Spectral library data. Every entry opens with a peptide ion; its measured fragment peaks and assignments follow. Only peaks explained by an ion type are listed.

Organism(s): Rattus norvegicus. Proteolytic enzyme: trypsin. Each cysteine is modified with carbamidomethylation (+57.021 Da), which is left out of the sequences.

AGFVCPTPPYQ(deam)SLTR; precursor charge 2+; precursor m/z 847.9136
	120.081 [1000] <imm. F>
	133.043 [105] <imm. C(cam)>
	136.076 [102] <imm. Y>
	171.113 [70] <internal-PT-CO>
	175.119 [128] <y1>
	199.108 [66] <internal-PT>
	276.135 [619] <b3>
	347.208 [114] <a4>
	359.139 [104] <internal-CPT>
	375.203 [72] <b4>
	476.284 [137] <y4>
	481.751 [248] <y8²⁺>
	865.442 [147] <y7>
	945.467 [129] <y8-NH3>
	962.495 [435] <y8>
	1063.535 [81] <y9>
	1142.587 [70] <y10-H2O>
	1160.597 [778] <y10>
	1320.631 [172] <y11>
Estimated confidence: fairly high, 95%